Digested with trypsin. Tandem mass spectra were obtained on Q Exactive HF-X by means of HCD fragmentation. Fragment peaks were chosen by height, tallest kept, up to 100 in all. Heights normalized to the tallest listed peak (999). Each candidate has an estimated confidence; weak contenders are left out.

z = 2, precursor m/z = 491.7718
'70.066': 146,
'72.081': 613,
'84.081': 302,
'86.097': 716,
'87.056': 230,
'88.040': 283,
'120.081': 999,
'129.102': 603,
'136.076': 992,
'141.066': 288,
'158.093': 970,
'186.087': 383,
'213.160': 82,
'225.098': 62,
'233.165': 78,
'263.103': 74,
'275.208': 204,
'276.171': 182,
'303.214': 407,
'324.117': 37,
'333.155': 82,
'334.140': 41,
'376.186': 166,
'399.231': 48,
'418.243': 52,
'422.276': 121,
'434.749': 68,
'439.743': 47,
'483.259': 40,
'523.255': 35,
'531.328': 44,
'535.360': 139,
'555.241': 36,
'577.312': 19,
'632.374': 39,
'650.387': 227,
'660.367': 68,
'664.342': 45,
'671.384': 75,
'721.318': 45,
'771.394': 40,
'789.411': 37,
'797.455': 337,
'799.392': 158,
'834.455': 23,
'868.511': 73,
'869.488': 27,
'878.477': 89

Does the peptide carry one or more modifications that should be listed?
No.

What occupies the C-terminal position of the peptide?
Lysine [K].

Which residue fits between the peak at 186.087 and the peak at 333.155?
The interval measures 147.068 and matches phenylalanine (F), residue mass 147.068.

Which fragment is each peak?
84.08 = imm(K-NH3); 86.10 = imm(L/I); 87.06 = a1; 88.04 = imm(D); 120.08 = imm(F); 129.10 = y1-H2O; 158.09 = a2; 186.09 = b2; 263.10 = internal FD; 275.21 = y2; 276.17 = internal FK; 333.16 = b3; 334.14 = internal AFD; 376.19 = internal FDL; 399.23 = y6^2; 422.28 = y3; 434.75 = y7^2; 483.26 = precursor-NH3^2; 523.26 = internal FDLF; 535.36 = y4; 632.37 = y5-H2O; 650.39 = y5; 797.46 = y6

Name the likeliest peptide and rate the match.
{"NAFDLFKK": "99%"}

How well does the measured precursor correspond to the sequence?
Expected m/z 491.7715; deviation +0.7 ppm.

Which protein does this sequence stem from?
M-phase phosphoprotein 8 (Mphosph8, Q3TYA6), residues 445 to 452.

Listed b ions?
b2 and b3.

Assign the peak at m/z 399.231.
The ion at m/z 399.231 is y6^2, corresponding to the last 6 residues (FDLFKK), charge 2+.